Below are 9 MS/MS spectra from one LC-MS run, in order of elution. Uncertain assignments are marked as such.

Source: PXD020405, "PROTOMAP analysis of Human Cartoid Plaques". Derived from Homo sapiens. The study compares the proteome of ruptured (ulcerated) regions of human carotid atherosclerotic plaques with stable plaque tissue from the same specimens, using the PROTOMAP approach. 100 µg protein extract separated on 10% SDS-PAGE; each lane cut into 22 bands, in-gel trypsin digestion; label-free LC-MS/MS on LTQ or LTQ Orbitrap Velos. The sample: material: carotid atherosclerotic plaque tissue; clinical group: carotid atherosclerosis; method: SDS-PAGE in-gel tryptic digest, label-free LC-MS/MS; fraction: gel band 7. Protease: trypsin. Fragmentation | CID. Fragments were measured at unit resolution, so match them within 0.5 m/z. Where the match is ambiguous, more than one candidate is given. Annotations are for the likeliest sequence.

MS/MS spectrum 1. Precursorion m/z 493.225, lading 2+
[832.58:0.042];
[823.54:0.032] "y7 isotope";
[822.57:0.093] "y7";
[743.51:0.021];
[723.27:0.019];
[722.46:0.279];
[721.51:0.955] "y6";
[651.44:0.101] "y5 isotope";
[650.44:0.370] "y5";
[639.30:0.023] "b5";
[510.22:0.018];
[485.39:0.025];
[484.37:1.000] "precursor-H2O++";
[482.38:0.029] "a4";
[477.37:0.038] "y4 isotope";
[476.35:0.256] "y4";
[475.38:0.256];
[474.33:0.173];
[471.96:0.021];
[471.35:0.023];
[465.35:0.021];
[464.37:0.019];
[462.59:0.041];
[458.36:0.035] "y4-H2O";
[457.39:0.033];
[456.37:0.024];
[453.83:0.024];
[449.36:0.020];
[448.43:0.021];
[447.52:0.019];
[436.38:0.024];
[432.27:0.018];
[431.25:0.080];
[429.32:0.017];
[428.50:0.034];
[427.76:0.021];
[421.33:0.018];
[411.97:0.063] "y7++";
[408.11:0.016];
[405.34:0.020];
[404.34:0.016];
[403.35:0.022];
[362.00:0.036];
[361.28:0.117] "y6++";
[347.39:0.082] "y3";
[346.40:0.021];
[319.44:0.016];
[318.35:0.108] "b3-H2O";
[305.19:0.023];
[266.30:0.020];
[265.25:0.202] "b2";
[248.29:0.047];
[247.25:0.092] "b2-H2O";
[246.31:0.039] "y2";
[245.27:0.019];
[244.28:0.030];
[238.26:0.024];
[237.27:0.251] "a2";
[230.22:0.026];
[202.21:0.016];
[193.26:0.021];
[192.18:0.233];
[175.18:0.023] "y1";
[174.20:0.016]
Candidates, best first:
#1 YTAC(+71.04)ETAR [highly likely]
Molecular formula: C40H64N12O15S
Matched intensity: 67%
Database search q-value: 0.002

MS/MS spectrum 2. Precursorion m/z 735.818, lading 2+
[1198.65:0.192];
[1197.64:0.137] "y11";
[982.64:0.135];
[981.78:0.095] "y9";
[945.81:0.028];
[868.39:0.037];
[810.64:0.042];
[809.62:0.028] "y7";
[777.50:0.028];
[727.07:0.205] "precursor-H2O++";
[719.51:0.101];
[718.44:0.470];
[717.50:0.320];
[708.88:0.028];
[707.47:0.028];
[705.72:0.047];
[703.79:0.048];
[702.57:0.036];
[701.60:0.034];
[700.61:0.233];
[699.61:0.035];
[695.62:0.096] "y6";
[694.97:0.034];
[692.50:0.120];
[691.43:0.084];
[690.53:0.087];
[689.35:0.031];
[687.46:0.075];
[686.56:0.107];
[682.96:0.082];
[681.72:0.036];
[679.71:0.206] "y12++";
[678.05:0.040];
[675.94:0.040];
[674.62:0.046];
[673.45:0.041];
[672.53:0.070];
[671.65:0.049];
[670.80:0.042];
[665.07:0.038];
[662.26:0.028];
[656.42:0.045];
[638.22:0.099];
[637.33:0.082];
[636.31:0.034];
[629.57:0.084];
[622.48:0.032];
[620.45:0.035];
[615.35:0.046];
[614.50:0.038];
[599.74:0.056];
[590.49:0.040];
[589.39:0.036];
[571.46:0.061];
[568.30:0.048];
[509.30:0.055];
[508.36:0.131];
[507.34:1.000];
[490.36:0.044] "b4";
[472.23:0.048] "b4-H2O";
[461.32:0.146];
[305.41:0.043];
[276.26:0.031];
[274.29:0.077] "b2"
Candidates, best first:
#1 LC(+57.02)N(+0.98)TGDNSVC(+57.02)TTK [more likely than not]
#2 LC(+57.02)NTGDN(+0.98)SVC(+57.02)TTK [less likely]

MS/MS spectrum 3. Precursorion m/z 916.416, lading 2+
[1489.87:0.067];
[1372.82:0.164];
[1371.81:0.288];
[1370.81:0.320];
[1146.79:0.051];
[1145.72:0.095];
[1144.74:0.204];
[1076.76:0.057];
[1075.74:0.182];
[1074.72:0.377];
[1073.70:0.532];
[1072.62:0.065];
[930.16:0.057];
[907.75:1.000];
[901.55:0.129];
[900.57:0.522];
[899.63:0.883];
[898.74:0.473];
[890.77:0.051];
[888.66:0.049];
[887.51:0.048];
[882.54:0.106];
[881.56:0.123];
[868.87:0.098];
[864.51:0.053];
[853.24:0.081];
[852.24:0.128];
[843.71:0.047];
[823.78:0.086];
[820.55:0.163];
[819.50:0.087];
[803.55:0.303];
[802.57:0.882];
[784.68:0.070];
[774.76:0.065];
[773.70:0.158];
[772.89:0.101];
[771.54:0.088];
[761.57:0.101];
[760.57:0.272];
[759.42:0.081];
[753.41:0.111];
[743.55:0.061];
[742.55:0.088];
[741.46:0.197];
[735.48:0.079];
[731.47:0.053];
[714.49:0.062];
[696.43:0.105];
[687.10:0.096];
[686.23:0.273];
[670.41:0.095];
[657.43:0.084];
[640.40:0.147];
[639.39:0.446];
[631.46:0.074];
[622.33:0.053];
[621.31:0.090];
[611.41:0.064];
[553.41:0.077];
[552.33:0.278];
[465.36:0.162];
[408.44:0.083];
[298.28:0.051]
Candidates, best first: no confident match

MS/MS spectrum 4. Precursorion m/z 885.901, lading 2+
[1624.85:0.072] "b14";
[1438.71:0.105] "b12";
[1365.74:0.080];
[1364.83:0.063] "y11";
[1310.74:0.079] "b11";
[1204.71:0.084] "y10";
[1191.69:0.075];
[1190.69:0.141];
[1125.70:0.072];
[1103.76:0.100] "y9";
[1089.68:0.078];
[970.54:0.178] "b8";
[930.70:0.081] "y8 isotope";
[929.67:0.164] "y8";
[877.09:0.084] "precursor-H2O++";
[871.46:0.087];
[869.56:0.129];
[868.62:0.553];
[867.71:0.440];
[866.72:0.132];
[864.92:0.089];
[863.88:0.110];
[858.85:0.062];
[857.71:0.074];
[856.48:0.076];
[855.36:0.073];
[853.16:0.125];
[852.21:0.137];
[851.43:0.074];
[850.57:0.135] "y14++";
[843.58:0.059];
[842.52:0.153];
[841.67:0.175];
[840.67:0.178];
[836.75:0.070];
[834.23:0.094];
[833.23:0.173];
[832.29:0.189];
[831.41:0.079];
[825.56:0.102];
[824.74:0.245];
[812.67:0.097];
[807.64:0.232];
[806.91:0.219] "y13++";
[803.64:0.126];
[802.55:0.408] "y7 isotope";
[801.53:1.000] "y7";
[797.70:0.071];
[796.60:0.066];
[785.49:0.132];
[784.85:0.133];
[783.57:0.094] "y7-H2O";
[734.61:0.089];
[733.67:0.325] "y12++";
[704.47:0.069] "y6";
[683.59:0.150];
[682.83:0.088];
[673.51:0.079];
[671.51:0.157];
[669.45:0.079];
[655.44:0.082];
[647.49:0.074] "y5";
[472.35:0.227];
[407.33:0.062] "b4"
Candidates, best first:
#1 ASFTC(+57.02)TC(+71.04)KPGWQGEK [highly likely]
Molecular formula: C76H115N21O24S2
Matched intensity: 36%
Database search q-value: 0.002

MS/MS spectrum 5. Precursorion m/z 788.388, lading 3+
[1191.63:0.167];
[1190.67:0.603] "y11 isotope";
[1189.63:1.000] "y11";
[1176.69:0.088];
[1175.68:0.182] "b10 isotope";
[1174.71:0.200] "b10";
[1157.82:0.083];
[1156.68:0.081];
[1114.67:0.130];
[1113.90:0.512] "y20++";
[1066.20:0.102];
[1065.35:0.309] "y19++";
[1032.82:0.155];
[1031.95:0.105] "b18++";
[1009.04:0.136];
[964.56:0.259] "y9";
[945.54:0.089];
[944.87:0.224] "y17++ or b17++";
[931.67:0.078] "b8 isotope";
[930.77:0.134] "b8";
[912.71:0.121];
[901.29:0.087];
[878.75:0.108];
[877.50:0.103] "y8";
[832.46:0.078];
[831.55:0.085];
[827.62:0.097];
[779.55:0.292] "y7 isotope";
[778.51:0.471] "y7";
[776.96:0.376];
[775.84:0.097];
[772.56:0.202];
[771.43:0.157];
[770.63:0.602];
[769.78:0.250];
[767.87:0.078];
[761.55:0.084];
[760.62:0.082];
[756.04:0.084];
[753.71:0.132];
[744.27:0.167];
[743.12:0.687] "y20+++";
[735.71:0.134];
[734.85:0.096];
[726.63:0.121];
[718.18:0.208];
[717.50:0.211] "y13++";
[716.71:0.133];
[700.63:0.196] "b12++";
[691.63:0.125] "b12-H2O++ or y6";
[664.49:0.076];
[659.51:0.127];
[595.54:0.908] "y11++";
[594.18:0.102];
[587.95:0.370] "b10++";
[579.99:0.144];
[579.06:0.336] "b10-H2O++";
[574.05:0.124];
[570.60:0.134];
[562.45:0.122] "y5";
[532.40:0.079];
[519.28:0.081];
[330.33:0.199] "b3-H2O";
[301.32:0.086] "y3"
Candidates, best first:
#1 HPLKPDNQPFPQSVSESC(+71.04)PGK [more likely than not]

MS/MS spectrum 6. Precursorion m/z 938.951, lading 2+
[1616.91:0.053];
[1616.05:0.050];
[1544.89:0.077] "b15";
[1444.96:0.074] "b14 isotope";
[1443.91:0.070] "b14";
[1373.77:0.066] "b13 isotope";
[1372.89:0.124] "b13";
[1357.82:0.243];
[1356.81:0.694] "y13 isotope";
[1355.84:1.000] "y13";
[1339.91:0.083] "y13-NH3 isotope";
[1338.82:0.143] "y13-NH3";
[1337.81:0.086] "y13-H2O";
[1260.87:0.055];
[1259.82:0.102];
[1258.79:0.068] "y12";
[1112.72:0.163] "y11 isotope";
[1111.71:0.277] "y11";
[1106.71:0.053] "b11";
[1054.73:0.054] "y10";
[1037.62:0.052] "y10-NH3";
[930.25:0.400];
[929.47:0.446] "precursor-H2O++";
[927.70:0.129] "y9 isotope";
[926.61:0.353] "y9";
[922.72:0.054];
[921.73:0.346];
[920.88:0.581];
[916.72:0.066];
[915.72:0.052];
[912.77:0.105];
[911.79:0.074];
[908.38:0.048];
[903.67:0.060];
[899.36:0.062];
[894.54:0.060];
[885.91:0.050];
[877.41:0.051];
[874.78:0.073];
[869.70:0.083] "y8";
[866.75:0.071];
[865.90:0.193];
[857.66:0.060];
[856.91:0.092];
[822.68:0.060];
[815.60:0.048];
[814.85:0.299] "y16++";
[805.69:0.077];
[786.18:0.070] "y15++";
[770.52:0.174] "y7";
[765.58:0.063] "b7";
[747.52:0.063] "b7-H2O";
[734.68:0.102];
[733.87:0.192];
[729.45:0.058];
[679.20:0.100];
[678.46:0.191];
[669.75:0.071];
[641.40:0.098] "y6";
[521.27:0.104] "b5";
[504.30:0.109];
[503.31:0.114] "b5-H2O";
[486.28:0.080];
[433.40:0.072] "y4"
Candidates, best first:
#1 FTGSQPFGQGVEHATANK via the M+1 peak [highly likely]
Molecular formula: C82H122N24O27
Matched intensity: 56%

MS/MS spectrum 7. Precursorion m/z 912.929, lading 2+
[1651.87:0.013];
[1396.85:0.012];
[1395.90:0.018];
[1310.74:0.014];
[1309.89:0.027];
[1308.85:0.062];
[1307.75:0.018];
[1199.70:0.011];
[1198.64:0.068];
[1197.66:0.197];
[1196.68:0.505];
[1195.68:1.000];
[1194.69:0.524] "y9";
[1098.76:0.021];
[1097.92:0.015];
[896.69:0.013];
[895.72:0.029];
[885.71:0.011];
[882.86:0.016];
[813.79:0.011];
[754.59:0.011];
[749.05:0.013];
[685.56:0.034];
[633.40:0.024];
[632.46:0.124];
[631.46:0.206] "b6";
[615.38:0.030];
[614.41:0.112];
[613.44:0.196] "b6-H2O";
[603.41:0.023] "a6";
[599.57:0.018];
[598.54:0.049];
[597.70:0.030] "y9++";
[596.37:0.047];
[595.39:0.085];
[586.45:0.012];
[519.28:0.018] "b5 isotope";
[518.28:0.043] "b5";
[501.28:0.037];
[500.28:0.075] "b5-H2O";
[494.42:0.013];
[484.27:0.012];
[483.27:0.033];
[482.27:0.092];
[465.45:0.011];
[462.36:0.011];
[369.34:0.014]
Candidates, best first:
#1 ISETSLPPDMYE(+14.02)C(+57.02)LR [about even]
#2 ISETSLPPDMYEC(+57.02)LR(+14.02) [less likely]

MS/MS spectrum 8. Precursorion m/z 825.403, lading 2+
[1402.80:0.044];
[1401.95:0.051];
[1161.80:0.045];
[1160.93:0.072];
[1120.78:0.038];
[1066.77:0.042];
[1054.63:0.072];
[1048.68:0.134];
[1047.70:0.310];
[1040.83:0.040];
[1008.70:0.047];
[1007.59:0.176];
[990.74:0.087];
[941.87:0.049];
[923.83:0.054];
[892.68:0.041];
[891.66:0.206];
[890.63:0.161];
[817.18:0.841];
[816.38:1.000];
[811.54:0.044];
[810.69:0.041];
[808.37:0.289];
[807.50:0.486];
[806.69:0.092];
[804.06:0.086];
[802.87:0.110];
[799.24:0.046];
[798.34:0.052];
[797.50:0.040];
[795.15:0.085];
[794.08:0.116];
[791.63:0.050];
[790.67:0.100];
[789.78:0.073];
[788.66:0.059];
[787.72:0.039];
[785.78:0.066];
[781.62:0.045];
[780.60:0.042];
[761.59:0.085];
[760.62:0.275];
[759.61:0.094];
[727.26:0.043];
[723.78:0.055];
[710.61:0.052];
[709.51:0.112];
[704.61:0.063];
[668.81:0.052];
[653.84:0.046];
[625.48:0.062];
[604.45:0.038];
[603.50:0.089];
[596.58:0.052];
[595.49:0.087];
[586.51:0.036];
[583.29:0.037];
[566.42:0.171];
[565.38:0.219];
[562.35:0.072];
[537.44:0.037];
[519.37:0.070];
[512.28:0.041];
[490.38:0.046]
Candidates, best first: unidentified

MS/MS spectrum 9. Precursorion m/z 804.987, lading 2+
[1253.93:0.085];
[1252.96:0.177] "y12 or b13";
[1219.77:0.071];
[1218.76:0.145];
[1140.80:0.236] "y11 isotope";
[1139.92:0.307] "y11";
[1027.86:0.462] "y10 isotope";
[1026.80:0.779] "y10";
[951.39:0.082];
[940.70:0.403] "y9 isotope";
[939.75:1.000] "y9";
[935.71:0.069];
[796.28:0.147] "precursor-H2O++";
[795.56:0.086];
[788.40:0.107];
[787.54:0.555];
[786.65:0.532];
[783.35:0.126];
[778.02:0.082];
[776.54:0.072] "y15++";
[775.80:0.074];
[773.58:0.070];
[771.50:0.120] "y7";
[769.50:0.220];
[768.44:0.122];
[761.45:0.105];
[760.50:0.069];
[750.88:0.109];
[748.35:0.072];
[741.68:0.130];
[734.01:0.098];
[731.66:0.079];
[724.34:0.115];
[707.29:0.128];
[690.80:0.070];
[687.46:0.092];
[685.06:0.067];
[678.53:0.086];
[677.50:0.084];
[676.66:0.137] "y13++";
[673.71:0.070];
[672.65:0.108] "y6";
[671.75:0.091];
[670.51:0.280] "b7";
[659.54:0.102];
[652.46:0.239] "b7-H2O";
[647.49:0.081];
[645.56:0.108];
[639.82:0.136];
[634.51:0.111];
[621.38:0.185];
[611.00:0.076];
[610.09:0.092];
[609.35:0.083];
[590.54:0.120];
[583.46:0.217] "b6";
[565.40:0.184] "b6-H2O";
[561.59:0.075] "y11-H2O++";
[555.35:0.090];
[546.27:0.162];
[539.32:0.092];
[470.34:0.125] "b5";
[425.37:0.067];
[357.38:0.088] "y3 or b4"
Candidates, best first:
#1 GSIVLLSPAVIDSPLK [almost certain]
Molecular formula: C74H129N17O22
Matched intensity: 49%
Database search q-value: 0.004